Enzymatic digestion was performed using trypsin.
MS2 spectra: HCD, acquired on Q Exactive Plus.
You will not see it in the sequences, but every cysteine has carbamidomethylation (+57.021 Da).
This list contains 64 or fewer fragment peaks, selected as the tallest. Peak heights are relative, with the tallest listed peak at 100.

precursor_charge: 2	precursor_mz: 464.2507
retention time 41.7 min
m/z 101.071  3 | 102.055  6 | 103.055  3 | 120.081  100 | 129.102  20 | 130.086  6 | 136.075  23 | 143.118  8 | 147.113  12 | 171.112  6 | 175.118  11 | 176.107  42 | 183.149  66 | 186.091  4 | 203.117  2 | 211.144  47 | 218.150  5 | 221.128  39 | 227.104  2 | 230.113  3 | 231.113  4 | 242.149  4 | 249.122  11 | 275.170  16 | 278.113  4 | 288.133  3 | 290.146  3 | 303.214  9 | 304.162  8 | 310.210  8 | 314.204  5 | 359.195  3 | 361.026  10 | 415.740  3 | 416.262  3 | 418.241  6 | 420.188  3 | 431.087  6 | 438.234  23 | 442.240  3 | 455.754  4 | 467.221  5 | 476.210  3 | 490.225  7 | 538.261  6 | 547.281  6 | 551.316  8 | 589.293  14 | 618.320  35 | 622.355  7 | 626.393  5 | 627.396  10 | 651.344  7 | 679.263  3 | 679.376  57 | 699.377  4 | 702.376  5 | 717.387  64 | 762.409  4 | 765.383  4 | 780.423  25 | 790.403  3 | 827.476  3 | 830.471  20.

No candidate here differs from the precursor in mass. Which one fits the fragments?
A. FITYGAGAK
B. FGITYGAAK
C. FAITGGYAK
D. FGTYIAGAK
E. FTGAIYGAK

FTGAIYGAK, choice E. How many b and y ions does each candidate match? 4 for A, 3 for B, 5 for C, 5 for D and 9 for E.

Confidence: secure, 99%
Assignments:
- 120.081: immonium F
- 129.102: y1-H2O
- 130.086: y1-NH3
- 136.075: immonium Y
- 147.113: y1
- 218.150: y2
- 221.128: a2
- 230.113: int. TGA
- 231.113: b2-H2O
- 242.149: int. GAI
- 249.122: b2
- 275.170: y3
- 288.133: b3-H2O
- 438.234: y4
- 551.316: y5
- 622.355: y6
- 679.376: y7
- 762.409: y8-H2O
- 780.423: y8
Probably co-isolated: YNLAYER (2+), giving y1 175.118, b2 278.113, y2 304.162, y3 467.221, y4 538.261, y5 651.344, y6 765.383